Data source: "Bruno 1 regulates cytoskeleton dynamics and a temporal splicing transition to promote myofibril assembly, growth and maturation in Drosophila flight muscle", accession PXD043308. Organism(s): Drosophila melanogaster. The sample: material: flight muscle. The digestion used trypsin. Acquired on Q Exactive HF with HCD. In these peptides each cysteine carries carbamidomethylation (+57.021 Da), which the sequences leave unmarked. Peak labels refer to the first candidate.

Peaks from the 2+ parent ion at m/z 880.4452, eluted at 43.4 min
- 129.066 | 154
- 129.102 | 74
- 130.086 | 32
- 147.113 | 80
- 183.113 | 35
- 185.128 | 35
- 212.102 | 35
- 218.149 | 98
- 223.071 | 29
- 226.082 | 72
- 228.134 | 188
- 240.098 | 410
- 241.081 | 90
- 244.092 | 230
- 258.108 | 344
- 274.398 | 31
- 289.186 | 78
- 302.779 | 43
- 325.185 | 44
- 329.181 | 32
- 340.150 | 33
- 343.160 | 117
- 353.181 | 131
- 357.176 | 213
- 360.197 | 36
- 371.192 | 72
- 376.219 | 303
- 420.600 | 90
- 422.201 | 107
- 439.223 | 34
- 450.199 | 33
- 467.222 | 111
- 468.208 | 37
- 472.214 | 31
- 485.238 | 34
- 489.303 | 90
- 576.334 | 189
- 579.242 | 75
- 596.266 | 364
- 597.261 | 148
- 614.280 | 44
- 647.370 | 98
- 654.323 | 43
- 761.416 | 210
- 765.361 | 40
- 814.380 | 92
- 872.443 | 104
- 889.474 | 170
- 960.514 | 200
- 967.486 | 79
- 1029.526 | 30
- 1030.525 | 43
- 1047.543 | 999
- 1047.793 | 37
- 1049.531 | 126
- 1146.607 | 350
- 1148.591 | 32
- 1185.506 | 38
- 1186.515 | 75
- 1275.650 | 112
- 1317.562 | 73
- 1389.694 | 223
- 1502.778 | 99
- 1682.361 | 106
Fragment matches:
- y1, 147.11
- y2, 218.15
- y3, 289.19
- y4, 376.22
- y5, 489.30
- y6, 576.33
- y7, 647.37
- y8, 761.42
- y9, 889.47
- y10, 960.51
- y11, 1047.54
- y12, 1146.61
- y13, 1275.65
- y14, 1389.69
- y15, 1502.78
- b2, 258.11
- b3, 371.19
- b4, 485.24
- b5, 614.28
- y1-H2O, 129.10
- y1-NH3, 130.09
- y9-NH3, 872.44
- y11-H2O, 1029.53
- y11-NH3, 1030.53
- b2-H2O, 240.10
- b2-NH3, 241.08
- b3-H2O, 353.18
- b4-H2O, 467.22
- b4-NH3, 468.21
- b5-H2O, 596.27
- int(NE-H2O), 226.08
- int(LN), 228.13
- int(NE), 244.09
- int(NEV), 343.16
- int(LNE), 357.18
Possible peptides:
* EQLNEVSAQNASISAAK	firm
Modified residues: none
Molecular formula: C72H122N22O29
Calculated mass: 1758.8748 Da
Cleavages seen: 15 of 16
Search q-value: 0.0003
Measured neutral mass: 1758.876 Da
Cleavage: one end was not made by the enzyme
Order not shown by the fragments: E1-Q2